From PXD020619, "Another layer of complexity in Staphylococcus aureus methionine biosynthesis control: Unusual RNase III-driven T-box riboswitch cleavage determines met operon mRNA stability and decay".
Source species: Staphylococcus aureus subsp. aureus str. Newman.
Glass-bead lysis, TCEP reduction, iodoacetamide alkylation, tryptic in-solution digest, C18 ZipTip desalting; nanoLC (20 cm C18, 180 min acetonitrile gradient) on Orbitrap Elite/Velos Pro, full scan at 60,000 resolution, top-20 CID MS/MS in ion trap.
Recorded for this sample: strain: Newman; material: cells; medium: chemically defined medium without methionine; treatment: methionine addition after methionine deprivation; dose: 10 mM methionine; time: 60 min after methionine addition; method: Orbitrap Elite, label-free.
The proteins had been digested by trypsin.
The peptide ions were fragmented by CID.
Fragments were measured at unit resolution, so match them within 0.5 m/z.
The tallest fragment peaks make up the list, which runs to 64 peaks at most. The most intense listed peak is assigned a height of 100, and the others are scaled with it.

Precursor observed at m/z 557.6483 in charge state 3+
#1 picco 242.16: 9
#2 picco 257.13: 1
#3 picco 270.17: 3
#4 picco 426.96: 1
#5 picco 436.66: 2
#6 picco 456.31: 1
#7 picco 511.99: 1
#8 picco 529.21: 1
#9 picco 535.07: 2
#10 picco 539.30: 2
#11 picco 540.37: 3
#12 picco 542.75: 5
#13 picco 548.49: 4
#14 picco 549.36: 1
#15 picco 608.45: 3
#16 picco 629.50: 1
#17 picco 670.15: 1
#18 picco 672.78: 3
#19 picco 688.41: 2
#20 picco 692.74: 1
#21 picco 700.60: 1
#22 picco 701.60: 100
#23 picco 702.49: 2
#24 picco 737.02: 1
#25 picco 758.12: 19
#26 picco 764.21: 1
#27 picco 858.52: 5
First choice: [+57.0215]-VLGEITEDKLEIVR - 0.85
PTMs: carbamidomethylation on the N-terminus; Monoisotopic mass: 1669.9251 Da; Cleavages seen: 4 of 13; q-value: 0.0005; Protein's organism: Staphylococcus aureus; Neutral mass: 1669.923 Da; Order taken from the database: I5-R14
Identified fragments:
608.45 y10^2
672.78 y11^2
701.60 y12^2
758.12 y13^2
270.17 b2
542.75 y9-H2O^2
242.16 a2